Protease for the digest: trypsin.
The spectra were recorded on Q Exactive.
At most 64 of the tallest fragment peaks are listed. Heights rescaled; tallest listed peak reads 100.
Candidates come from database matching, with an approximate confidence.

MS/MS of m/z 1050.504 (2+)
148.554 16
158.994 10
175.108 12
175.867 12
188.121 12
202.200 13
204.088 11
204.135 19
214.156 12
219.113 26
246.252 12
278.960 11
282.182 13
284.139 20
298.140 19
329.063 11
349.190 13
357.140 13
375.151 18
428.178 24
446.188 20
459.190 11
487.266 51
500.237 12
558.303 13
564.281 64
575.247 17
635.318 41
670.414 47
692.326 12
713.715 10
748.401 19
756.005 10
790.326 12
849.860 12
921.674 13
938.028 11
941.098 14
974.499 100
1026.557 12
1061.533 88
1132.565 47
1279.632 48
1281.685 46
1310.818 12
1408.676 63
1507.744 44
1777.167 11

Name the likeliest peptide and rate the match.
{"TTGDAFVEFASPELASQAMK": 0.99}

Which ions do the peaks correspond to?
349.19 = y3, 564.28 = y5, 635.32 = y6, 748.40 = y7, 974.50 = y9, 1061.53 = y10, 1132.57 = y11, 1279.63 = y12, 1408.68 = y13, 1507.74 = y14, 375.15 = b4, 446.19 = b5, 692.33 = b7, 357.14 = b4-H2O, 428.18 = b5-H2O, 575.25 = b6-H2O, 175.11 = a2, 219.11 = int(AF)

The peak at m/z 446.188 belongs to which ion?
m/z 446.188 is due to b5, that is, the first 5 residues (TTGDA), charge 1+.

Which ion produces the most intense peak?
At m/z 974.499: y9, corresponding to the last 9 residues (PELASQAMK), charge 1+.